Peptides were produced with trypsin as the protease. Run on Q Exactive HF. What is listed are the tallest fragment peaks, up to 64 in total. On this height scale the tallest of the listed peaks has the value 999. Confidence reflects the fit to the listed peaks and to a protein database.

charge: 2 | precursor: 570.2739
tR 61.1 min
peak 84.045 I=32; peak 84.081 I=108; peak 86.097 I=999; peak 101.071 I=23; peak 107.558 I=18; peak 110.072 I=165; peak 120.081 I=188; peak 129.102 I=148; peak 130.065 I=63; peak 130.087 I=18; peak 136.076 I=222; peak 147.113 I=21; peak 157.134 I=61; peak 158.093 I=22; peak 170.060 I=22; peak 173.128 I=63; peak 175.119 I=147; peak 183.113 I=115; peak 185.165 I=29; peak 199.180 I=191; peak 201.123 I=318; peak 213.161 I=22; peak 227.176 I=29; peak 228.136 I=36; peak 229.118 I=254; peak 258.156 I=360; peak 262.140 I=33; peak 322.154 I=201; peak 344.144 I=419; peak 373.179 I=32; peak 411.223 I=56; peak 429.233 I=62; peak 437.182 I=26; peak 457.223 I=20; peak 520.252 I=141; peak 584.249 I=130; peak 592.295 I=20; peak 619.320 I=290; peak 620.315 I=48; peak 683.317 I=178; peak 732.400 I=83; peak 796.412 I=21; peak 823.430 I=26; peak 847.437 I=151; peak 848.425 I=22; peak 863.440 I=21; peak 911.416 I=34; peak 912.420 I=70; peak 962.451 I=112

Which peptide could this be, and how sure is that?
{"LDDIVFDM(ox)R": "high"}

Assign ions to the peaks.
86.097 [immonium L/I], 120.081 [immonium F], 158.093 [y1-NH3], 175.119 [y1], 185.165 [int. IV-CO], 201.123 [a2], 213.161 [int. IV], 229.118 [b2], 258.156 [y2-CH4SO], 322.154 [y2], 344.144 [b3], 429.233 [a4], 437.182 [y3], 457.223 [b4], 520.252 [y4-CH4SO], 584.249 [y4], 619.320 [y5-CH4SO], 683.317 [y5], 732.400 [y6-CH4SO], 796.412 [y6], 911.416 [y7], 962.451 [y8-CH4SO]

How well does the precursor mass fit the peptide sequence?
Theoretical m/z = 570.2737, thus error = +0.3 ppm.